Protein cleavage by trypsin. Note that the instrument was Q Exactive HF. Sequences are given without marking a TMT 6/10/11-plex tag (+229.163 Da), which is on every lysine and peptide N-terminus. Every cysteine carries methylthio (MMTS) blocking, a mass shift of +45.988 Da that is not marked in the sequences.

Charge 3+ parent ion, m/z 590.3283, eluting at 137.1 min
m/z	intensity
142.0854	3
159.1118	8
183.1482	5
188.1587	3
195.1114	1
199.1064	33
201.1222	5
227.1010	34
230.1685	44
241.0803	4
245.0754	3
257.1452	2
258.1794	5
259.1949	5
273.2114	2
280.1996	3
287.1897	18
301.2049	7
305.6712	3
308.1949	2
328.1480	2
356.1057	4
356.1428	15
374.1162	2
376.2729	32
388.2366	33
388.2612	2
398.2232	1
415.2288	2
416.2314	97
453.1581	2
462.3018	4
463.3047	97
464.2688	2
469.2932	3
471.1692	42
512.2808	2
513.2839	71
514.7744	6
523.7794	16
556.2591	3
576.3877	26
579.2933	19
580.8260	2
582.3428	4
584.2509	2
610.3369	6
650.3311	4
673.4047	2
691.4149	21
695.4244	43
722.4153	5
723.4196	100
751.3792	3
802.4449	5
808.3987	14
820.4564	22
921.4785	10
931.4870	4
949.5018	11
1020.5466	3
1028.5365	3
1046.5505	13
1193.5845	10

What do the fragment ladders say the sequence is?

Converting the precursor at m/z 590.3283 (3+) to neutral mass gives 1767.963 Da.

y ions in order from the C-terminus, measured from water plus a proton (19.018):
y1 376.2729: +357.2551 = K(+229.16)
y2 463.3047: +87.0318 = S
y3 576.3877: +113.0830 = L/I
y4 691.4149: +115.0272 = D
y5 820.4564: +129.0415 = E
y7 1046.5505: +226.0941 = tentatively E + P, order unknown
Between the last y ion and the whole peptide (MH+): 722.42 = an open gap

Reading the b ions from the N-terminus, with a proton (1.007) as the start:
b1 287.1897: +286.1824 = G with the terminal +229.16
b2 416.2314: +129.0417 = E
b3 513.2839: +97.0525 = P
b4 610.3369: +97.0530 = P
b5 723.4196: +113.0827 = L/I
b(n) 1193.5845: +470.1649 = an open gap
Mass difference, last b ion to MH+ minus H2O: 557.38 = an open gap

Partial sequence: GEPPL{226.0941}EDLSK. I and L are not distinguished.

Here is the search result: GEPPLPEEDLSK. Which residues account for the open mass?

PE accounts for the 226.0941 gap (calc. 226.095).
The whole peptide comes to 1767.966 Da, against 1767.963 measured.

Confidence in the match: 0.99
Annotation: PP internal (195.1114), EP-CO internal (199.1064), LS internal (201.1222), EP internal (227.1010), intact tag (230.1685), ED internal (245.0754), a1 (259.1949), b1 (287.1897), PPL internal (308.1949), EED-H2O internal (356.1057), PEE internal (356.1428), EED internal (374.1162), y1 (376.2729), a2 (388.2366), b2-H2O (398.2232), b2 (416.2314), y2 (463.3047), PEED internal (471.1692), b3 (513.2839), y7-H2O 2+ (514.7744), y7 2+ (523.7794), y3 (576.3877), a4 (582.3428), PEEDL internal (584.2509), b4 (610.3369), y4-H2O (673.4047), y4 (691.4149), a5 (695.4244), b5 (723.4196), y5-H2O (802.4449), y5 (820.4564), y6-H2O (931.4870), y7-H2O (1028.5365), y7 (1046.5505), b9 (1193.5845)